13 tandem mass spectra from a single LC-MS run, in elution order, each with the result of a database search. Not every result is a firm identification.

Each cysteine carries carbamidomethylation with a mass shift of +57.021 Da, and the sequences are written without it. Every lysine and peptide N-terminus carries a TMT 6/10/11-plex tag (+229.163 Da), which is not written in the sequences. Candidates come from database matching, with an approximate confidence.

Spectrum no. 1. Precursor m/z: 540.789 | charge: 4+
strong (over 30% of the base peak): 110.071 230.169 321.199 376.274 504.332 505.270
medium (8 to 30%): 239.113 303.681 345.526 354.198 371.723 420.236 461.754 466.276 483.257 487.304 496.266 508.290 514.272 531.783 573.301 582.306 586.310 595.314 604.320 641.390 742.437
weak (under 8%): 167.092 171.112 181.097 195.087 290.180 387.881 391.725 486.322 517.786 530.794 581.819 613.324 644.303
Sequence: RTHSAGTS(+79.97)PTITHQK
Posterior probability: 55%
Could also be: RTHSAGT(+79.97)SPTITHQK (40%)
Same sequence; the site is what is uncertain.
Protein match: Insulin receptor substrate 1 (IRS1, P35568) | Taxon: Homo sapiens
Fragment assignments (best match): 376.274 y1, 504.332 y2, 641.390 y3, 321.199 y3++, 742.437 y4, 371.723 y4++, 391.725 b5++, 420.236 b6++, 486.322 y2-H2O, 487.304 y2-NH3, 461.754 b7-H2O++, 505.270 b8-H3PO4++, 604.320 b10-H3PO4++, 644.303 b10-H2O++, 239.113 int. TH, 110.071 imm H, 230.169 whole tag

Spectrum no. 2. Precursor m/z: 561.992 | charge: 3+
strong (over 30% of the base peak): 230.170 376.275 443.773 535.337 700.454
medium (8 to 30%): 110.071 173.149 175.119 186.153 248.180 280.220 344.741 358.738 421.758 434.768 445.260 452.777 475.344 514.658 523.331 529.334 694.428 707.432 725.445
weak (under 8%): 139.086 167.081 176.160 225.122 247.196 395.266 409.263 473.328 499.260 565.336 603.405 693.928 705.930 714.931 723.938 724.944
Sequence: KETS(+79.97)PQVK
Posterior probability: 98%
Modified residues: phosphorylation on S4 | Share of listed intensity explained: 46% | Backbone bonds with an ion: 6 of 7 | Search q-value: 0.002 | Protein match: RNA exonuclease 4 (REXO4, Q9GZR2) | Taxon: Homo sapiens | Order not shown by the fragments: K1-E2
Fragment assignments: 376.275 y1, 475.344 y2, 603.405 y3, 700.454 y4, 358.738 b2++, 409.263 b3++, 443.773 b4-H3PO4++, 529.334 precursor-H3PO4+++, 230.170 whole tag

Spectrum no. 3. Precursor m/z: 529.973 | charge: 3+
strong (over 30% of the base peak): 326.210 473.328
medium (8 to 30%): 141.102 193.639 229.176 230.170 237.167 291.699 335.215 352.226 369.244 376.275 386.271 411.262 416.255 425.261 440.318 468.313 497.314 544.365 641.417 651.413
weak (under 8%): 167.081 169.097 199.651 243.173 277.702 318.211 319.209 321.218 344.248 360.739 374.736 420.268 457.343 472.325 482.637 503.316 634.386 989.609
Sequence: RVPS(+79.97)PTPAPK
Posterior probability: 95%
Modified residues: phosphorylation on S4 | Share of listed intensity explained: 70% | Backbone bonds with an ion: 7 of 9 | Protein match: Serine/arginine repetitive matrix protein 2 (SRRM2, Q9UQ35) | Taxon: Homo sapiens | Order not shown by the fragments: S4-T6
Fragment assignments: 376.275 y1, 473.328 y2, 237.167 y2++, 544.365 y3, 641.417 y4, 386.271 b1, 193.639 b1++, 243.173 b2++, 291.699 b3++, 468.313 b2-NH3, 651.413 b4-H3PO4, 326.210 b4-H3PO4++, 374.736 b5-H3PO4++, 425.261 b6-H3PO4++, 457.343 a2, 497.314 precursor-H3PO4+++, 141.102 int. PA-CO, 169.097 int. PA, 230.170 whole tag

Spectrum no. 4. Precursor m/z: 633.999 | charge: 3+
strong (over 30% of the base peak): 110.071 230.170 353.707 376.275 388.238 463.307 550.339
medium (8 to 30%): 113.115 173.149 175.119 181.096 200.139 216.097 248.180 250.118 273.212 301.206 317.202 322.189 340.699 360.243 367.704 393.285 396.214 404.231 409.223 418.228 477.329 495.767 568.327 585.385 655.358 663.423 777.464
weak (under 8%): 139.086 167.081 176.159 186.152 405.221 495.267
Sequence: SAPTS(+79.97)PTATNISSK
Posterior probability: 70%
Could also be: SAPT(+79.97)SPTATNISSK (20%)
Same sequence; the site is what is uncertain.
Protein match: Inactive tyrosine-protein kinase PEAK1 (PEAK1, Q9H792) | Taxon: Homo sapiens
Fragment assignments (best match): 376.275 y1, 463.307 y2, 550.339 y3, 663.423 y4, 777.464 y5, 317.202 b1, 388.238 b2, 568.327 b4-H2O, 655.358 b5-H3PO4, 360.243 a2, 230.170 whole tag

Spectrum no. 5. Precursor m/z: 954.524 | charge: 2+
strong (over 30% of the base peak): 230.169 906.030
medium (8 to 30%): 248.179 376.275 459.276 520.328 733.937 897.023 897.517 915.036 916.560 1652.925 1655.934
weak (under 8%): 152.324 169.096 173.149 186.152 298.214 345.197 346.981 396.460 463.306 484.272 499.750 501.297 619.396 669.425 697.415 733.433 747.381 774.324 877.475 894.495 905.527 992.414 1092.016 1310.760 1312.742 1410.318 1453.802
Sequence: DRPVS(+79.97)QPSLVGSK
Posterior probability: 95%
Modified residues: phosphorylation on S5 | Share of listed intensity explained: 34% | Backbone bonds with an ion: 8 of 12 | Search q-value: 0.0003 | Protein match: Serine/threonine-protein kinase WNK1 (WNK1, Q9H4A3) | Taxon: Homo sapiens | Order not shown by the fragments: P3-V4, S5-Q6, P7-L9
Fragment assignments: 376.275 y1, 463.306 y2, 520.328 y3, 619.396 y4, 916.560 y7, 345.197 b1, 501.297 b2, 697.415 b4, 733.433 y12-H3PO4++, 484.272 b2-NH3, 894.495 b6-H3PO4, 669.425 a4, 905.527 precursor-H3PO4++, 230.169 whole tag

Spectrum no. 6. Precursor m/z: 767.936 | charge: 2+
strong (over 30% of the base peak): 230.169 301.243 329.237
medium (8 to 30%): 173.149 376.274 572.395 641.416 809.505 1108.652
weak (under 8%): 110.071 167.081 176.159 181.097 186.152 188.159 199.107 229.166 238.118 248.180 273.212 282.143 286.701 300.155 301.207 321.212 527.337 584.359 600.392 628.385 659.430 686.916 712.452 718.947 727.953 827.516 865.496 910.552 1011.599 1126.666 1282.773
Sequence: VPTTPAS(+79.97)PVK
Posterior probability: 98%
Modified residues: phosphorylation on S7 | Share of listed intensity explained: 81% | Backbone bonds with an ion: 5 of 9 | Protein match: Protein Jade-1 (JADE1, Q6IE81) | Taxon: Homo sapiens | Order not shown by the fragments: P2-T3, P5-S7, P8-V9
Fragment assignments: 376.274 y1, 572.395 y3, 329.237 b1, 527.337 b3, 628.385 b4, 641.416 y4-H3PO4, 712.452 y5-H3PO4, 809.505 y6-H3PO4, 910.552 y7-H3PO4, 1011.599 y8-H3PO4, 1108.652 y9-H3PO4, 865.496 b7-H3PO4, 301.243 a1, 600.392 a4, 718.947 precursor-H3PO4++, 181.097 int. PT-H2O, 199.107 int. PT, 282.143 int. PTT-H2O, 300.155 int. PTT, 230.169 whole tag

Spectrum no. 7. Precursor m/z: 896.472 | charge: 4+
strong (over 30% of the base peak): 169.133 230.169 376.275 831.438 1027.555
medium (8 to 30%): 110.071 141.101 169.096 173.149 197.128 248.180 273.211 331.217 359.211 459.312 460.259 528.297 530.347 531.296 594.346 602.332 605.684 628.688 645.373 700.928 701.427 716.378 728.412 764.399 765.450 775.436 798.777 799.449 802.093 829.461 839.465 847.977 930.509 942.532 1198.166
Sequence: ETAAGGLTLKEERS(+79.97)PQTLAPVGEDAM(+15.99)K
Posterior probability: 95%
Modified residues: phosphorylation on S14 and oxidation on M26 | Share of listed intensity explained: 60% | Backbone bonds with an ion: 13 of 26 | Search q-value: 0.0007 | Protein match: Symplekin (SYMPK, Q92797) | Taxon: Homo sapiens | Order not shown by the fragments: L9-K10, E12-R13, S14-A19, P20-D24, A25-M26
Fragment assignments: 376.275 y1, 594.346 y3, 359.211 b1, 460.259 b2, 531.296 b3, 602.332 b4, 716.378 b6, 829.461 b7, 930.509 b8, 700.928 b10++, 765.450 b11++, 605.684 b13+++, 831.438 b19+++, 459.312 y2-CH4SO, 530.347 y3-CH4SO, 645.373 y4-CH4SO, 1027.555 y8-CH4SO, 942.532 b14-H3PO4++, 331.217 a1, 230.169 whole tag, 701.427 b10++ iso1

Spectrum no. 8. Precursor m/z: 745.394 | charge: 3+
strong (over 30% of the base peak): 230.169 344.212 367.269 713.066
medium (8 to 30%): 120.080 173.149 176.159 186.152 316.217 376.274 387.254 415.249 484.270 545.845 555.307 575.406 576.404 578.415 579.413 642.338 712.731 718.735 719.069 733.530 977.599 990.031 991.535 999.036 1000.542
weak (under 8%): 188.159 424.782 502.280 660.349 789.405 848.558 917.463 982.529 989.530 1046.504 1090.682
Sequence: NASAS(+79.97)FQELEDKK
Posterior probability: 85%
Could also be: NAS(+79.97)ASFQELEDKK (15%)
Same sequence; the site is what is uncertain.
Modified residues: phosphorylation on S5 | Share of listed intensity explained: 67% | Backbone bonds with an ion: 8 of 12 | Protein match: DnaJ homolog subfamily C member 2 (DNAJC2, Q99543) | Taxon: Homo sapiens | Order not shown by the fragments: A4-E8
Fragment assignments (best match): 376.274 y1, 733.530 y2, 367.269 y2++, 848.558 y3, 424.782 y3++, 977.599 y4, 1090.682 y5, 545.845 y5++, 344.212 b1, 415.249 b2, 502.280 b3, 484.270 b3-H2O, 555.307 b4-H2O, 642.338 b5-H3PO4, 789.405 b6-H3PO4, 917.463 b7-H3PO4, 1046.504 b8-H3PO4, 316.217 a1, 387.254 a2, 712.731 precursor-H3PO4+++, 120.080 imm F, 230.169 whole tag, 713.066 precursor-H3PO4+++ iso1

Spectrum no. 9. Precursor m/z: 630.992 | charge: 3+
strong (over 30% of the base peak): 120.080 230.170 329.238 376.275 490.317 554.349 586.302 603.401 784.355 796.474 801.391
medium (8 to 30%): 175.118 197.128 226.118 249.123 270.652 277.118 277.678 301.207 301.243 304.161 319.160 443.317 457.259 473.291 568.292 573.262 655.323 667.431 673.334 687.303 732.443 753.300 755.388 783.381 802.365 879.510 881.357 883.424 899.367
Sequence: ASS(+79.97)ESQIFELNK
Posterior probability: 65%
Could also be: AS(+79.97)SESQIFELNK (30%)
Same sequence; the site is what is uncertain.
Protein match: Melanophilin (MLPH, Q9BV36) | Taxon: Homo sapiens
Fragment assignments (best match): 376.275 y1, 490.317 y2, 603.401 y3, 732.443 y4, 879.510 y5, 301.207 b1, 899.367 b6, 473.291 y2-NH3, 457.259 b3-H3PO4, 586.302 b4-H3PO4, 673.334 b5-H3PO4, 753.300 b5-H2O, 801.391 b6-H3PO4, 881.357 b6-H2O, 120.080 imm F, 230.170 whole tag

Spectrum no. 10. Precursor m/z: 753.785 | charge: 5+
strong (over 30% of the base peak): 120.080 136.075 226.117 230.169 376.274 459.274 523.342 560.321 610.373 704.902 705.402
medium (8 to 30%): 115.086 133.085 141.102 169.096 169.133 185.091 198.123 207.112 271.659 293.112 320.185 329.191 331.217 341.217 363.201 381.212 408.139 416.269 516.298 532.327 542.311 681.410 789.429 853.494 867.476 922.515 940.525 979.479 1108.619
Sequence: TQTPPVSPAPQPTEERLPSS(+79.97)PVYEDAASFK
Posterior probability: 50%
Could also be: TQTPPVSPAPQPTEERLPSSPVY(+79.97)EDAASFK (15%); TQTPPVSPAPQPTEERLPS(+79.97)SPVYEDAASFK (10%); TQTPPVSPAPQPT(+79.97)EERLPSSPVYEDAASFK (10%)
Same sequence; the site is what is uncertain.
Protein match: Src substrate cortactin (CTTN, Q14247) | Taxon: Homo sapiens
Fragment assignments (best match): 376.274 y1, 523.342 y2, 610.373 y3, 681.410 y4, 867.476 y6, 331.217 b1, 459.274 b2, 560.321 b3, 853.494 b6, 940.525 b7, 1108.619 b9, 542.311 b3-H2O, 922.515 b7-H2O, 532.327 a3, 141.102 int. PA-CO, 169.096 int. PA, 185.091 int. SP, 198.123 int. PQ-CO, 226.117 int. PQ, 293.112 int. YE, 381.212 int. PPVS, 408.139 int. YED, 120.080 imm F, 136.075 imm Y, 230.169 whole tag

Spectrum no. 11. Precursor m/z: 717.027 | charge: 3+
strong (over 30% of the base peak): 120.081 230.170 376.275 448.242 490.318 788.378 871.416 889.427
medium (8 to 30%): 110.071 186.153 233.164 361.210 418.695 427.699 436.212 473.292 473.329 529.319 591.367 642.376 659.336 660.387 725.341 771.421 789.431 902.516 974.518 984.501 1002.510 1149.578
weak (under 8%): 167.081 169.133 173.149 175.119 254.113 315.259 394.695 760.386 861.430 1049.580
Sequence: MSPNETLFLES(+79.97)TNK
Posterior probability: 95%
Modified residues: phosphorylation on S11 | Share of listed intensity explained: 77% | Backbone bonds with an ion: 10 of 13 | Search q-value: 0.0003 | Order not shown by the fragments: P3-N4, L9-S11
Fragment assignments: 376.275 y1, 490.318 y2, 591.367 y3, 361.210 b1, 448.242 b2, 659.336 b4, 788.378 b5, 889.427 b6, 1002.510 b7, 1149.578 b8, 473.292 y2-NH3, 660.387 y4-H3PO4, 789.431 y5-H3PO4, 902.516 y6-H3PO4, 1049.580 y7-H3PO4, 871.416 b6-H2O, 984.501 b7-H2O, 760.386 a5, 861.430 a6, 974.518 a7, 120.081 imm F, 230.170 whole tag

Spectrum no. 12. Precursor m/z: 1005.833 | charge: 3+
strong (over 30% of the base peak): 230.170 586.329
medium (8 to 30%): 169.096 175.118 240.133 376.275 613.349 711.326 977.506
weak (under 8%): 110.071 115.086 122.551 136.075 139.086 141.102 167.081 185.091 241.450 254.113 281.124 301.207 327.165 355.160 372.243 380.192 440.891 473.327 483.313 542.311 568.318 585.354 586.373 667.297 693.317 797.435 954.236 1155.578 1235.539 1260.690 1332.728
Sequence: AAS(+79.97)TAPSSTSTPAASSAGLIYIDPSNLR
Posterior probability: 70%
Could also be: AAST(+79.97)APSSTSTPAASSAGLIYIDPSNLR (20%)
Same sequence; the site is what is uncertain.
Protein match: E3 ubiquitin-protein ligase UBR5 (UBR5, O95071) | Taxon: Homo sapiens
Fragment assignments (best match): 175.118 y1, 586.329 y5, 977.506 y8, 1260.690 y11, 301.207 b1, 372.243 b2, 711.326 b5, 568.318 y5-H2O, 542.311 b4-H3PO4, 613.349 b5-H3PO4, 693.317 b5-H2O, 797.435 b7-H3PO4, 141.102 int. AP-CO, 167.081 int. PS-H2O, 169.096 int. AP, 185.091 int. PS, 240.133 int. PAA, 327.165 int. PAAS, 136.075 imm Y, 230.170 whole tag

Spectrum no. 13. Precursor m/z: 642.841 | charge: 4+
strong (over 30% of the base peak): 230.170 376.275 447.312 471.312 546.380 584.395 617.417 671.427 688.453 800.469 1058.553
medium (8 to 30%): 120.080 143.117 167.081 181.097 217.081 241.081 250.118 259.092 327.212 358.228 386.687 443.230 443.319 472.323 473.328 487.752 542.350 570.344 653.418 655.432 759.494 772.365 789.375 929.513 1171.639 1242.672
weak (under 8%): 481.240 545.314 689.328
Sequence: GAILSEEELAAMS(+79.97)PTAAAVAK
Posterior probability: 85%
Could also be: GAILSEEELAAMSPT(+79.97)AAAVAK (10%)
Same sequence; the site is what is uncertain.
Modified residues: phosphorylation on S13 | Share of listed intensity explained: 77% | Backbone bonds with an ion: 15 of 20 | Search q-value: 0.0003 | Protein match: Nucleoprotein TPR (TPR, P12270) | Taxon: Homo sapiens | Order not shown by the fragments: G1-A2, A11-T15
Fragment assignments (best match): 376.275 y1, 447.312 y2, 546.380 y3, 617.417 y4, 688.453 y5, 759.494 y6, 358.228 b2, 471.312 b3, 584.395 b4, 671.427 b5, 800.469 b6, 929.513 b7, 1058.553 b8, 1171.639 b9, 1242.672 b10, 653.418 b5-H2O, 443.319 a3, 217.081 int. SE, 241.081 int. EE-H2O, 259.092 int. EE, 230.170 whole tag

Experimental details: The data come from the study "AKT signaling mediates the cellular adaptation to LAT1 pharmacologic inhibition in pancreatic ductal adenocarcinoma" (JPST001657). The material is from Homo sapiens. Proteolytic enzyme: trypsin. Note that the instrument was Q Exactive.